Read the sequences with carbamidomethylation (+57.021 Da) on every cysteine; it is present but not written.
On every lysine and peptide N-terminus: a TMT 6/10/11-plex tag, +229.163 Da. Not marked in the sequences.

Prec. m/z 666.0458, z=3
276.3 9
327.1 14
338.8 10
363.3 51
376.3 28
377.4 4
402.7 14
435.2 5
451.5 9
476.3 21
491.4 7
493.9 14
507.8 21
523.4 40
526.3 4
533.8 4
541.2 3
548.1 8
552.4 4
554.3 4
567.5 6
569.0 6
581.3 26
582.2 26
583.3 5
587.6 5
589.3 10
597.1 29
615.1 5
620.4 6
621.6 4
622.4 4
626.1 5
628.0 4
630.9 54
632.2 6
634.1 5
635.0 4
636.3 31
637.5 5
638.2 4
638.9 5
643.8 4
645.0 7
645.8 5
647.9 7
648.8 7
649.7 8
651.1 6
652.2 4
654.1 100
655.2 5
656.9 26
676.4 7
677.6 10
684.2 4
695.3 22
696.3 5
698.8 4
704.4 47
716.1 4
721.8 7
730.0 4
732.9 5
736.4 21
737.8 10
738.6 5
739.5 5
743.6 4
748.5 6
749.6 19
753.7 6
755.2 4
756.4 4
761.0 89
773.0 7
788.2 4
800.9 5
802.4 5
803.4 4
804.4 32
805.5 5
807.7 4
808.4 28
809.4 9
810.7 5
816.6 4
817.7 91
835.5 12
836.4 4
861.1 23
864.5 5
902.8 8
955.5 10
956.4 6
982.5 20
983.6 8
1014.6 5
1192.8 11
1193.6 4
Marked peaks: y2 = 276.3; b4(2+) = 338.8; y3 = 363.3; b5(2+) = 402.7; b6(2+) = 451.5; y4 = 476.3; b2 = 491.4; b7(2+) = 507.8; b8(2+) = 581.3; y5 = 589.3; y10(2+) = 597.1; b9(2+) = 630.9; b4 = 676.4; b10(2+) = 704.4; y6 = 736.4; b11(2+) = 761.0; b5 = 804.4; b5 13C = 805.5; b12-H2O(2+) = 808.4; b12(2+) = 817.7; y7 = 835.5; y7 13C = 836.4; b13(2+) = 861.1; y8 = 982.5; y8 13C = 983.6; b7 = 1014.6; y10 = 1192.8
Peptide candidates: {"NFGQQPIFVFLLSTR": 0.99}
Modified residues: only the fixed ones; Matched intensity: 50%; Source protein: Chromodomain-helicase-DNA-binding protein 1-like (CHD1L, Q86WJ1); Organism: Homo sapiens

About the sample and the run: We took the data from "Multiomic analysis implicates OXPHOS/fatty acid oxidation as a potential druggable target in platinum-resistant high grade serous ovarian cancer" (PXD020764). The sample material stems from Homo sapiens. Recorded for this sample: material: cells; health: high grade serous ovarian cancer; extract: acetyl-lysine peptide enrichment (acetylome); multiplexed conditions: cell line pairs (platinum-sensitive and resistant), carboplatin 8 h, 24 h or vehicle, plus bridge channel. The protease here was trypsin. Measured on Orbitrap Fusion (CID). Expect fragment mass errors of up to 0.5 m/z.